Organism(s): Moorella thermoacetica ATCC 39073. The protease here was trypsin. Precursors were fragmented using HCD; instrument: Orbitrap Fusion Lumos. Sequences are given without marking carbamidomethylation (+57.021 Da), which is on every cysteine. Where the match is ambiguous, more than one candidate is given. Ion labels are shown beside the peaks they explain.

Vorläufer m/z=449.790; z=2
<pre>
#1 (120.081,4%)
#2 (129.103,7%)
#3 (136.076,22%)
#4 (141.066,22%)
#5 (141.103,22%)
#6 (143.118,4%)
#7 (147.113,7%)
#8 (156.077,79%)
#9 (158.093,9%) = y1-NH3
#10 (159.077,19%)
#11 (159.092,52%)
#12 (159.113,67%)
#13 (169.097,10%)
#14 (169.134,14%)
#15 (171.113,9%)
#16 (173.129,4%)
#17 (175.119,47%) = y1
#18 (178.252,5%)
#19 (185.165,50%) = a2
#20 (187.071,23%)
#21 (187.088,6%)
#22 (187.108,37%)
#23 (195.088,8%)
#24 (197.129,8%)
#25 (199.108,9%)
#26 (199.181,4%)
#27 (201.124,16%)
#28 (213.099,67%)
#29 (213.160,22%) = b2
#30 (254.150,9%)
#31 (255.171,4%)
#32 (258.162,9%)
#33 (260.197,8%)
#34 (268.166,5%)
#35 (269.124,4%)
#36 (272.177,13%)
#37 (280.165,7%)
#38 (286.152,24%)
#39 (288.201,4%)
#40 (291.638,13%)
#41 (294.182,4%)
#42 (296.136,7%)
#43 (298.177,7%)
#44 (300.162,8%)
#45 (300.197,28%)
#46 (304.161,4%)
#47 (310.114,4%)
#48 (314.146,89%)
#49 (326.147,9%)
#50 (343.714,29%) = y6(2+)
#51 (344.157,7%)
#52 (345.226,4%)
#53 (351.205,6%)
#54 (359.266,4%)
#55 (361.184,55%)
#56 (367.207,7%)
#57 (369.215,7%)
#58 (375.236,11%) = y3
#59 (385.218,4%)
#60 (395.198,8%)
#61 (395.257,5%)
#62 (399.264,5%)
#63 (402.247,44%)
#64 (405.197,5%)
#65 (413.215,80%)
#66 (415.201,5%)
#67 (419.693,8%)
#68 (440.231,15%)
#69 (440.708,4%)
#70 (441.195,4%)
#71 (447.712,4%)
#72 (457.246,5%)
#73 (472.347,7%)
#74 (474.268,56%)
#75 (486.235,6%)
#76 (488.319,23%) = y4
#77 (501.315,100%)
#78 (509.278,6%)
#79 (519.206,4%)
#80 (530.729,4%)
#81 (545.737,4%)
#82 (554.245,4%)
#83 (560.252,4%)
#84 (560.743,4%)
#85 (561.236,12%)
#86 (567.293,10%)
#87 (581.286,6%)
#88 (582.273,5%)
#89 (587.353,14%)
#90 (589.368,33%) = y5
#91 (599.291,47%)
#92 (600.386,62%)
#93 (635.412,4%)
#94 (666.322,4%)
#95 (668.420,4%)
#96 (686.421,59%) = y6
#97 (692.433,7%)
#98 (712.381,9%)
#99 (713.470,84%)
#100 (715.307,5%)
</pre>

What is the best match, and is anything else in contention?
VLPTILSR
Match confidence: 0.98
Probable second peptide in the scan: SVLVVGLGR, 2+, precursor 450.29. Ions: 187.108 is b2, 345.226 is y3, 399.264 is b4, 402.247 is y4, 501.315 is y5, 600.386 is y6, 713.470 is y7